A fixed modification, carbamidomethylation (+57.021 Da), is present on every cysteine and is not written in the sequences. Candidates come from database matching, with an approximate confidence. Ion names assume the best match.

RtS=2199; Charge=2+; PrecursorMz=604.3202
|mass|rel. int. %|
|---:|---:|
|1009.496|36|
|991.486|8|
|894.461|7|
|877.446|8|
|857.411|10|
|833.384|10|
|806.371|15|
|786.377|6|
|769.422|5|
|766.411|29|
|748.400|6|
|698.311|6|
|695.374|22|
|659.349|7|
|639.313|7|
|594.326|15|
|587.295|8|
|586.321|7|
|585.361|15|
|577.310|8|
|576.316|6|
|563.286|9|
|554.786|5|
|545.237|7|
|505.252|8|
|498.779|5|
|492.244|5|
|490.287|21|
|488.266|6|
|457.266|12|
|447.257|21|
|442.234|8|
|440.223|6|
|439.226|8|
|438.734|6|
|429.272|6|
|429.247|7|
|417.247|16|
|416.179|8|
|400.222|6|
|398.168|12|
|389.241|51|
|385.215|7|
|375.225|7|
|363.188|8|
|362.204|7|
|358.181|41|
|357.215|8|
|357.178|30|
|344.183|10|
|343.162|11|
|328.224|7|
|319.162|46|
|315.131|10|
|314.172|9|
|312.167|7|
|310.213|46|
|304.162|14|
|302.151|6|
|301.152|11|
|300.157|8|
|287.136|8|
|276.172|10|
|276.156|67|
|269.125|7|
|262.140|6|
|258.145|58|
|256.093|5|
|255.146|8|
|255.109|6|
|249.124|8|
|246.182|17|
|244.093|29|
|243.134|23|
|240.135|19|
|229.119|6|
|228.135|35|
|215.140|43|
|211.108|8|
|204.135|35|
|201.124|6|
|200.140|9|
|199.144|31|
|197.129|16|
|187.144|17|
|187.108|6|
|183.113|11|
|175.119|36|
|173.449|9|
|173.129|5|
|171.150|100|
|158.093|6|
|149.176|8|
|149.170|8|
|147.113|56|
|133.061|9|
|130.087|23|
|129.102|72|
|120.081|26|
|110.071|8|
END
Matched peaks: y1 147.113, y2 204.135, y3 319.162, y4 447.257, y5 594.326, y6 695.374, y7 766.411, y9 1009.496, y9++ 505.252, y10++ 554.786, b2 199.144, b3 314.172, b4 442.234, y1-H2O 129.102, y1-NH3 130.087, y2-NH3 187.108, y3-H2O 301.152, y4-H2O 429.247, y7-H2O 748.400, y8-NH3 877.446, y8-H2O++ 438.734, y8-NH3++ 439.226, y9-H2O 991.486, a2 171.150, int DQA 315.131, int VDQ 343.162, int DQAT 416.179, int TFKN[Deamidated] 492.244, Imm-F 120.081
Candidate peptides:
- VVDQATFKN[Deamidated]GK (confidence 99%)
Formula: C53H86N14O18
Calculated mass: 1206.6245 Da
Explained intensity: 39%
Bonds covered: 10 of 10
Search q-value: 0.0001
Taxon: Fusobacterium nucleatum
Precursor neutral mass: 1206.626 Da

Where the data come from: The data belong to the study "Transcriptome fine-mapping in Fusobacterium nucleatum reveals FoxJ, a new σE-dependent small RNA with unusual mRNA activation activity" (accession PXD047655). The sample analysed here came from Fusobacterium nucleatum subsp. nucleatum ATCC 23726. Experimental condition: strain: ATCC 23726; material: cells; genome: NZ_CP028109.1. The digestion used trypsin. Spectra from Orbitrap Fusion, fragmentation method HCD.